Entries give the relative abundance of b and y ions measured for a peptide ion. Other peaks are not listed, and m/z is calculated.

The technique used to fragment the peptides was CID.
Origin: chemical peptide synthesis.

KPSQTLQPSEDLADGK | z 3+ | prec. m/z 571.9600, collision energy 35
204.134: 4 <y2>, 226.155: 3 <b2>, 271.650: 1 <b5(2+)>, 313.187: 3 <b3>, 319.161: 5 <y3>
328.192: 10 <b6(2+)>, 374.180: 7 <y7(2+)>, 390.198: 5 <y4>, 392.222: 46 <b7(2+)>, 441.246: 5 <b4>
466.222: 100 <y9(2+)>, 484.264: 5 <b9(2+)>, 503.282: 5 <y5>, 530.251: 18 <y10(2+)>, 542.293: 14 <b5>
548.785: 10 <b10(2+)>, 586.793: 2 <y11(2+)>, 606.299: 4 <b11(2+)>, 618.309: 8 <y6>, 637.317: 5 <y12(2+)>
655.377: 47 <b6>, 662.841: 2 <b12(2+)>, 698.359: 4 <b13(2+)>, 701.346: 1 <y13(2+)>, 744.862: 3 <y14(2+)>
747.352: 19 <y7>, 755.873: 13 <b14(2+)>, 783.436: 63 <b7>, 784.384: 25 <b15(2+)>, 834.384: 4 <y8>
931.437: 86 <y9>, 1059.495: 4 <y10>

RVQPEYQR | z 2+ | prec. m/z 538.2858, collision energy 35
175.119: 25 <y1>, 256.177: 4 <b2>, 303.178: 5 <y2>, 305.669: 2 <b5(2+)>, 346.672: 3 <y5(2+)>
384.235: 56 <b3>, 387.201: 3 <b6(2+)>, 460.235: 2 <y7(2+)>, 466.241: 82 <y3>, 481.288: 3 <b4>
595.283: 1 <y4>, 610.331: 100 <b5>, 692.336: 36 <y5>, 773.394: 30 <b6>, 820.395: 17 <y6>
901.453: 44 <b7>, 919.463: 36 <y7>

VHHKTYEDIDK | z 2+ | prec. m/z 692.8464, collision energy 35
237.135: 33 <b2>, 262.140: 11 <y2>, 374.194: 18 <b3>, 375.224: 18 <y3>, 490.251: 12 <y4>
502.288: 9 <b4>, 506.253: 2 <y8(2+)>, 562.280: 5 <b9(2+)>, 574.783: 56 <y9(2+)>, 603.336: 1 <b5>
619.794: 47 <b10(2+)>, 643.312: 41 <y10(2+)>, 766.399: 4 <b6>, 782.357: 10 <y6>, 883.404: 42 <y7>
895.442: 12 <b7>, 1010.469: 22 <b8>, 1011.499: 52 <y8>, 1123.553: 10 <b9>, 1148.558: 100 <y9>
1238.580: 14 <b10>

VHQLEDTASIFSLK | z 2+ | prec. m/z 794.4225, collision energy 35
237.135: 24 <b2>, 347.229: 12 <y3>, 365.193: 28 <b3>, 383.229: 1 <y7(2+)>, 433.753: 2 <y8(2+)>
447.719: 1 <b8(2+)>, 478.277: 12 <b4>, 494.297: 20 <y4>, 547.777: 1 <b10(2+)>, 555.787: 2 <y10(2+)>
607.381: 22 <y5>, 664.828: 2 <b12(2+)>, 676.359: 5 <y12(2+)>, 694.413: 25 <y6>, 721.370: 3 <b13(2+)>
722.347: 22 <b6>, 744.888: 66 <y13(2+)>, 765.451: 17 <y7>, 823.394: 6 <b7>, 866.498: 30 <y8>
894.432: 15 <b8>, 981.464: 39 <b9>, 1094.548: 8 <b10>, 1110.568: 53 <y10>, 1223.652: 77 <y11>
1241.616: 14 <b11>, 1328.648: 3 <b12>, 1351.710: 100 <y12>, 1441.732: 4 <b13>

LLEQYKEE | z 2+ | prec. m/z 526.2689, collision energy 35
227.175: 38 <b2>, 277.103: 8 <y2>, 356.218: 10 <b3>, 388.221: 3 <b6(2+)>, 405.198: 25 <y3>
413.185: 14 <y6(2+)>, 452.742: 6 <b7(2+)>, 469.727: 9 <y7(2+)>, 484.277: 12 <b4>, 568.261: 35 <y4>
647.340: 14 <b5>, 696.320: 32 <y5>, 775.435: 12 <b6>, 825.362: 100 <y6>, 904.477: 19 <b7>
938.447: 6 <y7>

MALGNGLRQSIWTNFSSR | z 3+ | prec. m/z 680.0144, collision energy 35
203.085: 3 <b2>, 262.151: 5 <y2>, 316.169: 5 <b3>, 349.183: 9 <y3>, 356.175: 2 <y6(2+)>
373.190: 3 <b4>, 407.224: 2 <b8(2+)>, 449.214: 28 <y7(2+)>, 471.253: 10 <b9(2+)>, 487.233: 5 <b5>
496.251: 14 <y4>, 505.756: 44 <y8(2+)>, 514.769: 32 <b10(2+)>, 544.255: 5 <b6>, 549.272: 14 <y9(2+)>
571.311: 45 <b11(2+)>, 610.294: 30 <y5>, 613.302: 22 <y10(2+)>, 657.339: 11 <b7>, 664.351: 38 <b12(2+)>
691.352: 9 <y11(2+)>, 711.342: 40 <y6>, 714.874: 6 <b13(2+)>, 747.894: 3 <y12(2+)>, 771.896: 6 <b14(2+)>
776.405: 16 <y13(2+)>, 813.440: 4 <b8>, 833.426: 13 <y14(2+)>, 845.430: 13 <b15(2+)>, 861.937: 14 <y15(2+)>
888.946: 4 <b16(2+)>, 897.421: 100 <y7>, 918.479: 55 <y16(2+)>, 932.462: 4 <b17(2+)>, 941.499: 2 <b9>
953.998: 5 <y17(2+)>, 1010.505: 8 <y8>, 1028.531: 5 <b10>, 1097.537: 2 <y9>, 1141.615: 15 <b11>